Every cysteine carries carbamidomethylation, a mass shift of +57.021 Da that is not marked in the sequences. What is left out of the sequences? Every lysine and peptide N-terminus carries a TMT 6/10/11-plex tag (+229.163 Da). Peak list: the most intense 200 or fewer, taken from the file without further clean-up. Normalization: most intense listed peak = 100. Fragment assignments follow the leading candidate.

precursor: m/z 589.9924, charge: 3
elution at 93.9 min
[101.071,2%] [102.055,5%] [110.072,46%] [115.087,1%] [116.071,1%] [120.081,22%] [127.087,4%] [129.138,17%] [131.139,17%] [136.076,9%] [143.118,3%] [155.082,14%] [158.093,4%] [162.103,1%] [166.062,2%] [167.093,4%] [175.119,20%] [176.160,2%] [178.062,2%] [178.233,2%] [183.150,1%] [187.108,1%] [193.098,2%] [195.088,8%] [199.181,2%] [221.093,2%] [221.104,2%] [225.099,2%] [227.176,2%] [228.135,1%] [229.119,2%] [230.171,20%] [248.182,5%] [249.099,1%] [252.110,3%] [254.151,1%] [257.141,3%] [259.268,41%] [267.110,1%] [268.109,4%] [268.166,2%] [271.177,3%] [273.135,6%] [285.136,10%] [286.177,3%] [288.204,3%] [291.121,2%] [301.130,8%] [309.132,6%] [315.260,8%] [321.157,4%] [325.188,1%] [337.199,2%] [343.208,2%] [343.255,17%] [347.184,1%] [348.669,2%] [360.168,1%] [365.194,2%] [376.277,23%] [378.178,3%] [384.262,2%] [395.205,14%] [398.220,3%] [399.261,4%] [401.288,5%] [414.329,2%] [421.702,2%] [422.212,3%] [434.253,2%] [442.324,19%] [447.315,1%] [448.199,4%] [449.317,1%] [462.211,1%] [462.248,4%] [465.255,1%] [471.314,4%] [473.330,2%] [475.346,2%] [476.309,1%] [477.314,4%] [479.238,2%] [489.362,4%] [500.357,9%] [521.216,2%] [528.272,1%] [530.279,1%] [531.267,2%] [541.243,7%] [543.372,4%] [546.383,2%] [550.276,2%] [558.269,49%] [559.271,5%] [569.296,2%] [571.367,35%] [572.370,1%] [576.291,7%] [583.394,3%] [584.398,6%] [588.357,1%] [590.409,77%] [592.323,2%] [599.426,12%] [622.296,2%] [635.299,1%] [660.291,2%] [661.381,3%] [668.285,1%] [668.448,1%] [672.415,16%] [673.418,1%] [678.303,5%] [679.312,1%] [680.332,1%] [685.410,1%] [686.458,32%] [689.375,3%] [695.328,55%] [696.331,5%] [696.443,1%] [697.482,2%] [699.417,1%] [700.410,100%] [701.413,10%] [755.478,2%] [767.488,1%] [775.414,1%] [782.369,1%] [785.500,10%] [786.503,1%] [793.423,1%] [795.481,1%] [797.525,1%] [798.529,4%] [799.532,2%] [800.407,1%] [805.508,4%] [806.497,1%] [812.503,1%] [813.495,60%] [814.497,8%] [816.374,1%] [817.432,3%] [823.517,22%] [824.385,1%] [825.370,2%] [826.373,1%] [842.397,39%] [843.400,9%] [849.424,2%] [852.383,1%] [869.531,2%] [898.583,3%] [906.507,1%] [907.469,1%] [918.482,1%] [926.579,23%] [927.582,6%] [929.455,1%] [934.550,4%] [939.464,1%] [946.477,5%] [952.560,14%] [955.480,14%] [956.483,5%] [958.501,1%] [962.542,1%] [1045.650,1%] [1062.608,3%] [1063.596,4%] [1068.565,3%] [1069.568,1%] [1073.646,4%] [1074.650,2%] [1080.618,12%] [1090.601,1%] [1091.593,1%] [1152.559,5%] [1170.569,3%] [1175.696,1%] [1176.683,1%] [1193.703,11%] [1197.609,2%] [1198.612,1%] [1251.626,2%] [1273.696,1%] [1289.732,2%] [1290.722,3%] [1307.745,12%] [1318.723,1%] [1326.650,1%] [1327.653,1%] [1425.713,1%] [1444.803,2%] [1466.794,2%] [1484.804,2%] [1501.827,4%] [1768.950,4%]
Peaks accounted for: 175.119: y1 +R, 395.205: y3 +GY, 558.269: y4 +Y, 695.328: y5 +H, 842.397: y6 +F, 421.702: y6 2+, 955.480: y7 +L, 1068.565: y8 +L, 1197.609: y9 +E, 1326.650: y10 +E, 1425.713: y11 +V, 343.255: b1 +I, 442.324: b2 +V, 571.367: b3 +E, 700.410: b4 +E, 813.495: b5 +L, 926.579: b6 +L, 1073.646: b7 +F, 158.093: y1-NH3, 321.157: y2-NH3, 378.178: y3-NH3, 541.243: y4-NH3, 678.303: y5-NH3, 825.370: y6-NH3, 795.481: b5-H2O, 315.260: a1, 414.329: a2, 543.372: a3, 672.415: a4, 785.500: a5, 898.583: a6, 1045.650: a7, 193.098: int YG-CO, 199.181: int LL-CO, 221.093: int YG, 227.176: int LL, 229.119: int VE, 257.141: int FH-CO, 273.135: int HY-CO, 285.136: int FH, 301.130: int HY, 398.220: int LFH, 448.199: int FHY, 521.216: int HYGY, 102.055: imm. E, 110.072: imm. H, 120.081: imm. F, 136.076: imm. Y, 230.171: tag ion, 129.138: reporter, 131.139: reporter, 559.271: y4 isotope, 572.370: b3 isotope, 673.418: a4 isotope, 679.312: y5-NH3 isotope, 696.331: y5 isotope, 701.413: b4 isotope, 786.503: a5 isotope, 814.497: b5 isotope, 826.373: y6-NH3 isotope, 843.400: y6 isotope, 927.582: b6 isotope, 956.483: y7 isotope, 1069.568: y8 isotope, 1074.650: b7 isotope, 1198.612: y9 isotope, 1327.653: y10 isotope
Sequences that fit:
1) IVEELLFHYGYR, high
Chemical formula: C82[13C]4H127N18[15N]O21
Precursor mass error: -0.3 ppm
Explained intensity: 59%
Bonds covered: 10 of 11
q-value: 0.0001
From protein: UDP-N-acetylglucosamine 2-epimerase (mnaA, P39131)
Location: 359-370
Taxon: Bacillus subtilis
Order not fixed by the main ion series: G10-Y11

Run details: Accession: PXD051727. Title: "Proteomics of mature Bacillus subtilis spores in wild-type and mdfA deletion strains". The origin of the sample is Bacillus subtilis PY79. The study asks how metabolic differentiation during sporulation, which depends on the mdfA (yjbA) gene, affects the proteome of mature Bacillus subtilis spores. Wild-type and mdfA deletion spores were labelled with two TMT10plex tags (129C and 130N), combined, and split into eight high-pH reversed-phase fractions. The sample: strain: PY79; material: mature spores; extract: high pH reversed-phase peptide fraction; fraction: 5. Proteolysis was carried out with trypsin. Measurements were performed with Orbitrap Fusion as the instrument.